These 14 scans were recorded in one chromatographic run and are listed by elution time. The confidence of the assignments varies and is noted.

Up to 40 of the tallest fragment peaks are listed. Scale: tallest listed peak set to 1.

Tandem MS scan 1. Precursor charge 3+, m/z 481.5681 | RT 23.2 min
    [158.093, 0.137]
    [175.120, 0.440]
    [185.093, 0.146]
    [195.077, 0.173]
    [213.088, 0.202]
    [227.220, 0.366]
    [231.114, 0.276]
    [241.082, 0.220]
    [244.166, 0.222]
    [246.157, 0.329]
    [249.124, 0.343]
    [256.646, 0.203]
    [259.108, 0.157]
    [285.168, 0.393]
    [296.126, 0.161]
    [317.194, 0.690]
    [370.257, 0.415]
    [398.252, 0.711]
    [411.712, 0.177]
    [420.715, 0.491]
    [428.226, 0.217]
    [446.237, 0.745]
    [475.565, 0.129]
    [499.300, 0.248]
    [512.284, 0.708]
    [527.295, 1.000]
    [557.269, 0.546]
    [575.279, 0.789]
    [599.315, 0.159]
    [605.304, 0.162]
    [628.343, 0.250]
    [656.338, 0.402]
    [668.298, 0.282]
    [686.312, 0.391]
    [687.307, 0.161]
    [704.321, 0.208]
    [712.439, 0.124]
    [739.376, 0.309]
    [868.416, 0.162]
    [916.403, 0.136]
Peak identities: y1-NH3 at 158.093 | y1 at 175.120 | int. ET(-h2o)-CO at 185.093 | int. ET(-h2o)-H2O at 195.077 | int. ET(-h2o) at 213.088 | y2 at 246.157 | b2 at 285.168 | y3 at 317.194 | a3 at 370.257 | b3 at 398.252 | y4-H2O at 428.226 | y4 at 446.237 | parent-H2O+++ at 475.565 | a4 at 499.300 | b4 at 527.295 | y5-H2O at 557.269 | y5 at 575.279 | a5 at 628.343 | b5 at 656.338 | y6-H2O at 686.312 | y6 at 704.321 | b6 at 739.376 | b7 at 868.416 | y8 at 916.403
Putative peptide: RQLEET(-h2o)EEEAAR (uncertain); alternatively RQLEETE(-h2o)EEAAR (outside chance)
The doubt is over which residue is modified.
Observed mass: 1441.682 Da

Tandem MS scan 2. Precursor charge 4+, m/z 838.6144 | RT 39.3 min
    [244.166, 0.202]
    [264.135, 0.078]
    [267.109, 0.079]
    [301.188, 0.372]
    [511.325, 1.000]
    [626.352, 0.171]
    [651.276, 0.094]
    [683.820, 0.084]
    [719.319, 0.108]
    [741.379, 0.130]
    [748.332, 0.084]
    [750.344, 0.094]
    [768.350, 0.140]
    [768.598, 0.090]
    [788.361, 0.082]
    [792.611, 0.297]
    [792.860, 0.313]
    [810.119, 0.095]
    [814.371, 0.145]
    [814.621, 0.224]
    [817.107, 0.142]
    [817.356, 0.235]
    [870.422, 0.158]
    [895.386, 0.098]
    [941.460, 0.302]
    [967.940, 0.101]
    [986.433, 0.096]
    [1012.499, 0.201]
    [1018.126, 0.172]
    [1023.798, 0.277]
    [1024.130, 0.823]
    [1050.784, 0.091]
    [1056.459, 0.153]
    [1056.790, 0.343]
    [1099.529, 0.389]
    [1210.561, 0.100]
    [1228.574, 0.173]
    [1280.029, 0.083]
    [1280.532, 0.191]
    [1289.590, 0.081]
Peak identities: y2 at 244.166 | b3-H3PO4 at 264.135 | int. EH at 267.109 | y3 at 301.188 | y5 at 511.325 | y6 at 626.352 | int. PEEHSA at 651.276 | y7 at 741.379 | b8-H3PO4 at 817.356 | y8 at 870.422 | y9 at 941.460 | y18-H2O++ at 967.940 | y10 at 1012.499 | y11 at 1099.529 | y12-H2O at 1210.561 | y12 at 1228.574 | y24-NH3++ at 1289.590
Putative peptide: S(ph)PPEEHSAVEQQKQDSEHESAAEDDPLGPK (uncertain); alternatively SPPEEHSAVEQQKQDS(ph)EHESAAEDDPLGPK (outside chance); alternatively SPPEEHS(ph)AVEQQKQDSEHESAAEDDPLGPK (outside chance)
The doubt is over which residue is modified.
Observed mass: 3350.428 Da

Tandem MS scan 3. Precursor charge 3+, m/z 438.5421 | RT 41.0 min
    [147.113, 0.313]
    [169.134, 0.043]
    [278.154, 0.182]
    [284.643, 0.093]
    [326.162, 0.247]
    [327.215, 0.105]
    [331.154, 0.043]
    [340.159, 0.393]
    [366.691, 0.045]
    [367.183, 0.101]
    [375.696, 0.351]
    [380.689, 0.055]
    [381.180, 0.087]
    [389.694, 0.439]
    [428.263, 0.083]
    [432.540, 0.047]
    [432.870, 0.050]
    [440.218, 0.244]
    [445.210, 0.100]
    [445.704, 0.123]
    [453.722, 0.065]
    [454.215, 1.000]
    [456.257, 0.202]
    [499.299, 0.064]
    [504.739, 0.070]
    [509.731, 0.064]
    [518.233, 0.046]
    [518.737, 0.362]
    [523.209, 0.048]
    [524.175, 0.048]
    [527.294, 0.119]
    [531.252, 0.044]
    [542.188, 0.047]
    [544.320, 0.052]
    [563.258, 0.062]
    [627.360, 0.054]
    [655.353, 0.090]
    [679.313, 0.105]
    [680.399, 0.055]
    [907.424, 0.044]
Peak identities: none
Putative peptide: no reliable match
Observed mass: 1312.604 Da

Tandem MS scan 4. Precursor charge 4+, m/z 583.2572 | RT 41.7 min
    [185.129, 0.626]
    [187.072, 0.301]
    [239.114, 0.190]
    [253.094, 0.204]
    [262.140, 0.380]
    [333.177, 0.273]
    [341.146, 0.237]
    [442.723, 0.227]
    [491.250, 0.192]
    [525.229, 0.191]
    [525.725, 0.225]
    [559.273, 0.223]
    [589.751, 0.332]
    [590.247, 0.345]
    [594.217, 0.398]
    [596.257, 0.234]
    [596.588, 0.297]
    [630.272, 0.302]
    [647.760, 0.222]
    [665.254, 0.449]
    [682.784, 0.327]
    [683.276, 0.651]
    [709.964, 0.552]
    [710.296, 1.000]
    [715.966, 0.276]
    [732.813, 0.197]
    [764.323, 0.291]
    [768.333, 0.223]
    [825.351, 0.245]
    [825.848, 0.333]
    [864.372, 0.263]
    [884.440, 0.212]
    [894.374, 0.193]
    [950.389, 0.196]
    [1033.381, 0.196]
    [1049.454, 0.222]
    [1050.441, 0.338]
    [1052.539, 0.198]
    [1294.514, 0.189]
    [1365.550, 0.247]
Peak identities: b2 at 185.129 | int. DA at 187.072 | int. TH at 239.114 | int. HD at 253.094 | y2 at 262.140 | y3 at 333.177 | y9++ at 525.725 | y5 at 559.273 | y10++ at 590.247 | y16+++ at 596.588 | y17+++ at 630.272 | y11++ at 647.760 | y12++ at 683.276 | y19+++ at 715.966 | y13++ at 732.813 | y14++ at 768.333 | y15++ at 825.848 | y7 at 864.372 | y16++ at 894.374 | y9 at 1050.441 | y11 at 1294.514 | y12 at 1365.550
Putative peptide: AIQETHDAVADEGQ[+0.9840]C[+45.9877]RPEADK (probable)
Observed mass: 2329.000 Da

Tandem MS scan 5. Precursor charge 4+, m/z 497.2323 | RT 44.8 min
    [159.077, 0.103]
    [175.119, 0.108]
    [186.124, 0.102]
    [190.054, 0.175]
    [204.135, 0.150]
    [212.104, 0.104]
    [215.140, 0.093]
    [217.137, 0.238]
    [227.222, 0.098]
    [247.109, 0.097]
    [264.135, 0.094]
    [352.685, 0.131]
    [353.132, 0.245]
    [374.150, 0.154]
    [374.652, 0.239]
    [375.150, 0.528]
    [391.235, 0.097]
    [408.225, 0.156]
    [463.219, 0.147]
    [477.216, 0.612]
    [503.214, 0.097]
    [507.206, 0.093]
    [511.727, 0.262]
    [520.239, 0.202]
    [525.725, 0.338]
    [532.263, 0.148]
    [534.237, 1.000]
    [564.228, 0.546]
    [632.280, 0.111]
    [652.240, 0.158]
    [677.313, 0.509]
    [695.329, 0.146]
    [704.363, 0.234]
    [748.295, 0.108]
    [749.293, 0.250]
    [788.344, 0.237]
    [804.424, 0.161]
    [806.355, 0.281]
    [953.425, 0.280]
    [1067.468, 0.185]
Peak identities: b2 at 159.077 | y2-H2O at 186.124 | y2 at 204.135 | int. GT[-18.0106]A at 212.104 | y3 at 353.132 | b9++ at 477.216 | y5 at 507.206 | b10-NH3++ at 525.725 | b5 at 532.263 | b10++ at 534.237 | y6 at 564.228 | y7 at 677.313 | b6 at 695.329 | y8-H2O at 788.344 | y8 at 806.355 | b9 at 953.425 | b10 at 1067.468
Putative peptide: TGVHHYSGNNIELGT[-18.0106]AC[+45.9877]GK (uncertain)
Observed mass: 1984.900 Da

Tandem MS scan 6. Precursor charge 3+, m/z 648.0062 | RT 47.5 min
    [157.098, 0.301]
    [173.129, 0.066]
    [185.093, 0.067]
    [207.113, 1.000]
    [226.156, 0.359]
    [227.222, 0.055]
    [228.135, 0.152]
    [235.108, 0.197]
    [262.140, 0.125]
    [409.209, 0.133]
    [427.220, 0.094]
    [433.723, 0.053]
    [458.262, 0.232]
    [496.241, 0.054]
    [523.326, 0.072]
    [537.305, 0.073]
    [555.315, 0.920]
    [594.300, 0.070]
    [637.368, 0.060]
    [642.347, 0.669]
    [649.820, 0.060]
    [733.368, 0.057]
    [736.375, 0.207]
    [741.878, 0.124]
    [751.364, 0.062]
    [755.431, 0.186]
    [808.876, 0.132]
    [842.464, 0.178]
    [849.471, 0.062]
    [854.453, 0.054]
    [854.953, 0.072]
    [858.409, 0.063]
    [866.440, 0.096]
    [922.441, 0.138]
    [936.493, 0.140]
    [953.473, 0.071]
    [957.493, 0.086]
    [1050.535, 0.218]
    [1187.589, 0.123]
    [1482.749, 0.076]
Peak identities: int. SP-CO at 157.098 | int. SP at 185.093 | a2 at 207.113 | int. PK at 226.156 | b2 at 235.108 | y2 at 262.140 | int. PPVD at 409.209 | y4 at 458.262 | int. PKPTV at 523.326 | y5-H2O at 537.305 | y5 at 555.315 | int. PKPTVN at 637.368 | y6 at 642.347 | y14-NH3++ at 733.368 | y14++ at 741.878 | y7 at 755.431 | y8 at 842.464 | y16++ at 854.453 | y16++ iso1 at 854.953 | y9 at 957.493 | y14 at 1482.749
Putative peptide: AYPKPTVNNN(deam)SISPPVDK (probable); alternatively AYPKPTVN(deam)NNSISPPVDK (outside chance); alternatively AYPKPTVNN(deam)NSISPPVDK (outside chance)
The doubt is over which residue is modified.
Intensity explained: 72% | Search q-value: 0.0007 | Observed mass: 1940.997 Da

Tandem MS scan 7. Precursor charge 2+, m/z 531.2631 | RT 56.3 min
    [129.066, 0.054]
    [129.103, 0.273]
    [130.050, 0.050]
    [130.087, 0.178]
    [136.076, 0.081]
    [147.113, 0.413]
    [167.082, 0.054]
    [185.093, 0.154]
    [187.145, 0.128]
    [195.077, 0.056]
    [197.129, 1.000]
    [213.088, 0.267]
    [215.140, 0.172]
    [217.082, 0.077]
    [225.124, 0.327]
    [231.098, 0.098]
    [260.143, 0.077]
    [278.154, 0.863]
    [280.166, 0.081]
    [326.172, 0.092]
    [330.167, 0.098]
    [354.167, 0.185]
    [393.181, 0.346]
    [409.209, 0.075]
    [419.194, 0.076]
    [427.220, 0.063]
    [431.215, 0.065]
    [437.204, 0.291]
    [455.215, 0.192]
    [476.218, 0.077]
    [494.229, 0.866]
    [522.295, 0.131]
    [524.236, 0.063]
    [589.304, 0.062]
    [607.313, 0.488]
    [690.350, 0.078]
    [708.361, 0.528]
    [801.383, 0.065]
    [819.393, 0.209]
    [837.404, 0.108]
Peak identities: y1-H2O at 129.103 | y1-NH3 at 130.087 | y1 at 147.113 | int. E(-h2o)T-CO at 185.093 | int. E(-h2o)T-H2O at 195.077 | int. E(-h2o)T at 213.088 | a2 at 215.140 | int. TD at 217.082 | b2-H2O at 225.124 | y2-H2O at 260.143 | y2 at 278.154 | a3 at 326.172 | int. LTD at 330.167 | b3 at 354.167 | y3 at 393.181 | a4 at 427.220 | int. TLTD at 431.215 | b4-H2O at 437.204 | b4 at 455.215 | y4-H2O at 476.218 | y4 at 494.229 | y5-H2O at 589.304 | y5 at 607.313 | y6-H2O at 690.350 | y6 at 708.361 | y7-H2O at 801.383 | y7 at 819.393
Putative peptide: ELE(-h2o)TLTDMK (uncertain); alternatively E(-h2o)LETLTDMK (outside chance); alternatively ELET(-h2o)LTDMK (outside chance)
The doubt is over which residue is modified.
Observed mass: 1060.512 Da

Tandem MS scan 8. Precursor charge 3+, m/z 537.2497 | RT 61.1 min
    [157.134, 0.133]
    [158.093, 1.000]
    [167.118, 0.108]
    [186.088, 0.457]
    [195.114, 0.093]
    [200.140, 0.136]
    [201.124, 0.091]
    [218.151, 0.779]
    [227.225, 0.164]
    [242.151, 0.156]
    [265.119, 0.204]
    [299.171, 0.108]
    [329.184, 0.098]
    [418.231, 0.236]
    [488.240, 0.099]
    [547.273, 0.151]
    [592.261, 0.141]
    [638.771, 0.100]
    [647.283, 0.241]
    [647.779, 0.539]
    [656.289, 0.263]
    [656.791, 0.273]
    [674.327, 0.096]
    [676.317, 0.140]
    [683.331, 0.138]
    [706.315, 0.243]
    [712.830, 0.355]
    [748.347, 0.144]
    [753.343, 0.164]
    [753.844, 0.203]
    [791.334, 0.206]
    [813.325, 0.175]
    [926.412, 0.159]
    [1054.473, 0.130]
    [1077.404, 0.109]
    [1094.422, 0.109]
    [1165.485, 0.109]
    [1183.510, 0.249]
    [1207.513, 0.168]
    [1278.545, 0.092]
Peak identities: a2 at 158.093 | b2 at 186.088 | y2-H2O at 200.140 | y2-NH3 at 201.124 | y2 at 218.151 | int. LQ at 242.151 | b3 at 299.171 | y3-H2O at 329.184 | y4 at 418.231 | y5 at 547.273 | y10++ at 592.261 | y11-H2O++ at 647.283 | y11-NH3++ at 647.779 | y11++ at 656.289 | y11++ iso1 at 656.791 | y6 at 676.317 | y12++ at 712.830 | y13++ at 748.347 | y7 at 813.325 | y8 at 926.412 | y9 at 1054.473 | y10 at 1183.510
Putative peptide: NALQEQLDEEAEAK plus a sodium ion in place of a proton (+21.982 Da), site not determined (probable)
Observed mass: 1608.727 Da

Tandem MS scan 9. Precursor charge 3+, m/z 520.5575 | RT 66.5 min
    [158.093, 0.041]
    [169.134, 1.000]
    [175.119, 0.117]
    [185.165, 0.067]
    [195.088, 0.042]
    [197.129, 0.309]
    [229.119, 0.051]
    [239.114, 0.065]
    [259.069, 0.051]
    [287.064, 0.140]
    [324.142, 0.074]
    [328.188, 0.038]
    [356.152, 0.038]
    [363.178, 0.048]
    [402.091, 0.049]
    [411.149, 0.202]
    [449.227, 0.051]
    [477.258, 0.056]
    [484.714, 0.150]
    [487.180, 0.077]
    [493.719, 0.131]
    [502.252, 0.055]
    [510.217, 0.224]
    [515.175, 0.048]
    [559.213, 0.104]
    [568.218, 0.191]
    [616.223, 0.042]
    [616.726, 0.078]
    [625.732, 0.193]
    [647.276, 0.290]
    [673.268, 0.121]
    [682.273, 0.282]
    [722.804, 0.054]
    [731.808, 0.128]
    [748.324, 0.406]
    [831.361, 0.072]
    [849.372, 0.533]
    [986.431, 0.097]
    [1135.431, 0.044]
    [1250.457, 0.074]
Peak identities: y1-NH3 at 158.093 | a2 at 169.134 | y1 at 175.119 | b2 at 197.129 | int. LD at 229.119 | int. HT at 239.114 | int. C[+45.9877]H-CO at 259.069 | int. C[+45.9877]H at 287.064 | y5++ at 324.142 | int. VLD at 328.188 | b6++ at 356.152 | int. DC[+45.9877]H at 402.091 | y3 at 411.149 | y8-H2O++ at 484.714 | y8++ at 493.719 | y4 at 510.217 | int. LDC[+45.9877]H at 515.175 | y9-H2O++ at 559.213 | y9++ at 568.218 | y10-H2O++ at 616.726 | y10++ at 625.732 | y5 at 647.276 | y11-H2O++ at 673.268 | y11++ at 682.273 | y12-H2O++ at 722.804 | y12++ at 731.808 | y6 at 748.324 | y7-H2O at 831.361 | y7 at 849.372 | y8 at 986.431 | y9 at 1135.431 | y10 at 1250.457
Putative peptide: PVLDC[+45.9877]HTTHVSC[+45.9877]R (probable)
Observed mass: 1558.651 Da

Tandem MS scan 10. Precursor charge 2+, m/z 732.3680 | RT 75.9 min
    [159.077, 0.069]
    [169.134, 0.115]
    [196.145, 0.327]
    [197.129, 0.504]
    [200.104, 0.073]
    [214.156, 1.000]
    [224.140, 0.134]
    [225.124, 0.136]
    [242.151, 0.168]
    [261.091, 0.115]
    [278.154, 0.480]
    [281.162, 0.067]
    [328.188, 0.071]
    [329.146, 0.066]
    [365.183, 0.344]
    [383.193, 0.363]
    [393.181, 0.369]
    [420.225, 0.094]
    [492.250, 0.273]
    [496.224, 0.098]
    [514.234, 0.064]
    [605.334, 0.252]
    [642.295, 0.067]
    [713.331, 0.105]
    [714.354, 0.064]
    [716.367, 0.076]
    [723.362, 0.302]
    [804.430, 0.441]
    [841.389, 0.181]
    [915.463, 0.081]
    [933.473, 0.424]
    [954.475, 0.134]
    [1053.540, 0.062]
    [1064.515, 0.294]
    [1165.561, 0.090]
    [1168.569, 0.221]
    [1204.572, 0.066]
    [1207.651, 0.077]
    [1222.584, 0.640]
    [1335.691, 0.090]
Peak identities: int. GT at 159.077 | int. AQ at 200.104 | a2 at 214.156 | b2-H2O at 224.140 | b2-NH3 at 225.124 | b2 at 242.151 | int. MQ(deam) at 261.091 | y2 at 278.154 | b3-H2O at 281.162 | int. LVD at 328.188 | int. Q(deam)AQ at 329.146 | b4-NH3 at 383.193 | y3 at 393.181 | y4 at 492.250 | b5-NH3 at 514.234 | y5 at 605.334 | b6-H2O at 642.295 | b7-H2O at 713.331 | y6-NH3 at 716.367 | parent-H2O++ at 723.362 | y7 at 804.430 | b8-H2O at 841.389 | y8-H2O at 915.463 | y8 at 933.473 | b9-H2O at 954.475 | b10-H2O at 1053.540 | y9 at 1064.515 | y10 at 1165.561 | b11-H2O at 1168.569 | y11-H2O at 1204.572 | y11 at 1222.584
Putative peptide: QIGTMQ(deam)AQLVDMK (secure)
Intensity explained: 80% | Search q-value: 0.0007 | Observed mass: 1462.721 Da

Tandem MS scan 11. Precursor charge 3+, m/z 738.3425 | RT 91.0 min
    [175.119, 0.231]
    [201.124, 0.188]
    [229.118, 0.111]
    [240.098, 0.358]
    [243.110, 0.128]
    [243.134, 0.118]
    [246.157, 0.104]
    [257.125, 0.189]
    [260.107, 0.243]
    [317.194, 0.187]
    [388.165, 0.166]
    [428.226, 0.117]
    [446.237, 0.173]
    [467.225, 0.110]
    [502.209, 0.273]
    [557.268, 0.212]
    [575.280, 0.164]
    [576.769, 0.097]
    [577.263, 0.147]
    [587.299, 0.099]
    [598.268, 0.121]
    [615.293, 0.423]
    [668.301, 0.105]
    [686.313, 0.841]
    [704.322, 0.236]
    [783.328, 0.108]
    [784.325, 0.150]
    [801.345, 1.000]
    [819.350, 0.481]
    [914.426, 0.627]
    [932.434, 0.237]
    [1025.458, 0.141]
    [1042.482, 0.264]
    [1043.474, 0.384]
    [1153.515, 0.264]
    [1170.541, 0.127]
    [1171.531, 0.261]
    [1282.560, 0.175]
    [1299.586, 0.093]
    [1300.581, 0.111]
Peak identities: none
Putative peptide: none found
Observed mass: 2212.006 Da

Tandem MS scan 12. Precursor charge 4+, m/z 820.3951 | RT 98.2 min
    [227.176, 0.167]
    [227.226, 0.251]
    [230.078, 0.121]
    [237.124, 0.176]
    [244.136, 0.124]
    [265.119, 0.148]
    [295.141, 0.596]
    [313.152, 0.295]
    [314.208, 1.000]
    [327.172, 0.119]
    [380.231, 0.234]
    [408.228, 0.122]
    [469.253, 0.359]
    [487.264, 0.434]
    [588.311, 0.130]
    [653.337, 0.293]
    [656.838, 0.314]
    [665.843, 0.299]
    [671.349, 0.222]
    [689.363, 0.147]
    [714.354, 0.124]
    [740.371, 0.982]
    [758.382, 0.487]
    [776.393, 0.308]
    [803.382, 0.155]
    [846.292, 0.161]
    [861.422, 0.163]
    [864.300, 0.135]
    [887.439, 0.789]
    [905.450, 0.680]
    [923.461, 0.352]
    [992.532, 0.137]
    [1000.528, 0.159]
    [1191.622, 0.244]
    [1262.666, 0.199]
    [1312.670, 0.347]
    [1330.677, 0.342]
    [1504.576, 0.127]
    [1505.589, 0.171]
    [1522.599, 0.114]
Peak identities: none
Putative peptide: unidentified
Observed mass: 3277.551 Da

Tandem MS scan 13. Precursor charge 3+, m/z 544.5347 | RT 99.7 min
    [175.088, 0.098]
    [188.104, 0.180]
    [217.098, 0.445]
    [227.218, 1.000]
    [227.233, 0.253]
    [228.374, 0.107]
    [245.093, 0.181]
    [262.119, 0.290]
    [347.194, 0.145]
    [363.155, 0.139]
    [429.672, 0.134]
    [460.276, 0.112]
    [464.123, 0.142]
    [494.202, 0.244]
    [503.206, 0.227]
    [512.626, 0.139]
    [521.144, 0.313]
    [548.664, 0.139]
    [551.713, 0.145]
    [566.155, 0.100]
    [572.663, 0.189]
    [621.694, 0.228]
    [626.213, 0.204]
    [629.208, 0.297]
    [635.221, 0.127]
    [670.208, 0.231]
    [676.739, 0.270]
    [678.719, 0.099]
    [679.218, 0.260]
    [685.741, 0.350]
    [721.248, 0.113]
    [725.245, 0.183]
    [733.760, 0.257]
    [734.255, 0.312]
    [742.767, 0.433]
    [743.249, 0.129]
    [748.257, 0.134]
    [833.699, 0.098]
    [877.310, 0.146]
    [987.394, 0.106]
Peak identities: b2-NH3 at 245.093 | b2 at 262.119 | y3 at 347.194 | y7++ at 429.672 | y4 at 460.276 | y8-H2O++ at 494.202 | y8++ at 503.206 | y9-H2O++ at 551.713 | y10-H2O++ at 626.213 | y10++ at 635.221 | y11-H2O++ at 676.739 | y11++ at 685.741 | y12-H2O++ at 733.760 | y12-NH3++ at 734.255 | y12++ at 742.767 | y8-H2O at 987.394
Putative peptide: FNTC(mmts)DFDNMLAEK, carrying a calcium ion in place of two protons (+37.947 Da) at an undetermined site (uncertain)
Observed mass: 1630.582 Da

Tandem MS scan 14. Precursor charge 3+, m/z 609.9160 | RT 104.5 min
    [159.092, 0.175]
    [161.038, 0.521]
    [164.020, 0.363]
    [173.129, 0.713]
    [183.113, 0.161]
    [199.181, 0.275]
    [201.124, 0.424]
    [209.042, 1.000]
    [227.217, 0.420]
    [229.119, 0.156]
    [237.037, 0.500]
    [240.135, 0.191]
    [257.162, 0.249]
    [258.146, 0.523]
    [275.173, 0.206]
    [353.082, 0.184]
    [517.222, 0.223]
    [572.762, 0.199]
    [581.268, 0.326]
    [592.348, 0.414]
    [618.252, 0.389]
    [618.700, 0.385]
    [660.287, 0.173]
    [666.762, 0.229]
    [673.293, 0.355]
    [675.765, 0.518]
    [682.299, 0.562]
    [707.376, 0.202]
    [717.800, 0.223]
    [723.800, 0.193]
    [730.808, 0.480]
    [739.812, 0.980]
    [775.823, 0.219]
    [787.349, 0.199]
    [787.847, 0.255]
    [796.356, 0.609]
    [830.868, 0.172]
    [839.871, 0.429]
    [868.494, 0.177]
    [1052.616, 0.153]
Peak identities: int. SL-CO at 173.129 | int. SL-H2O at 183.113 | int. SL at 201.124 | a2 at 209.042 | int. LD at 229.119 | b2 at 237.037 | y2-H2O at 257.162 | y2-NH3 at 258.146 | y2 at 275.173 | y10-NH3++ at 572.762 | y10++ at 581.268 | y5 at 592.348 | y12-H2O++ at 673.293 | y12++ at 682.299 | y13-H2O++ at 730.808 | y13++ at 739.812 | y14-H2O++ at 787.349 | y14-NH3++ at 787.847 | y14++ at 796.356 | y15-H2O++ at 830.868 | y15++ at 839.871
Putative peptide: C(mmts)SLDSDMTLADFAVQK, carrying a calcium ion in place of two protons (+37.947 Da) at an undetermined site (uncertain)
Observed mass: 1826.726 Da

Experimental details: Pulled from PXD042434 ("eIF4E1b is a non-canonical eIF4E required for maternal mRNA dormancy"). The sample material stems from Danio rerio. Anti-GFP agarose immunoprecipitation from oocyte or embryo lysates, on-bead tryptic digestion; nanoLC (PepMap C18, 120 min gradient) on Orbitrap Exploris 480 or Orbitrap Eclipse with FAIMS, data-dependent acquisition. Proteins were cut into peptides with trypsin. Ion dissociation was performed by HCD.